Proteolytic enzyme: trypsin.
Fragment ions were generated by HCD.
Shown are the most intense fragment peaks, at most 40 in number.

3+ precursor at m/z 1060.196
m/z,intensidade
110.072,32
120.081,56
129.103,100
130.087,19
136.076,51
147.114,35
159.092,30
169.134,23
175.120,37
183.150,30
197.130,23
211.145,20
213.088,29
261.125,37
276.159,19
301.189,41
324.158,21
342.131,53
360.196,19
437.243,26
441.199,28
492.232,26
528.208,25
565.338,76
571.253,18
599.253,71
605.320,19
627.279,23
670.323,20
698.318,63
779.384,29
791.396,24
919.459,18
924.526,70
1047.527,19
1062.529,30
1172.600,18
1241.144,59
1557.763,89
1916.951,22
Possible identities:
1. VPDEWAPPEIKPYVPGENLQQWLTDEK (99%)
PTMs: none
Calculated mass: 3177.5659 Da
Cleavages seen: 13 of 26
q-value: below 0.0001
Identified fragments:
* 129.103 = y1-H2O
* 1557.763 = y13
* 565.338 = internal PPEIK
* 599.253 = internal PDEWA
* 698.318 = b6
* 1241.144 = y21^2
* 342.131 = internal PDE
* 136.076 = Y immonium
* 261.125 = internal PY
* 147.114 = y1
* 159.092 = W immonium
* 779.384 = y13^2
* 213.088 = internal PD
* 441.199 = b4
* 437.243 = internal PPEI
* 492.232 = y4
* 528.208 = internal PDEW
* 791.396 = y6
* 169.134 = a2
* 627.279 = b5
* 197.130 = b2
* 1916.951 = y16
* 324.158 = internal PPE
* 670.323 = a6
* 1047.527 = y8
* 130.087 = y1-NH3
* 605.320 = y5
* 276.159 = y2
* 360.196 = internal PYV
* 919.459 = y7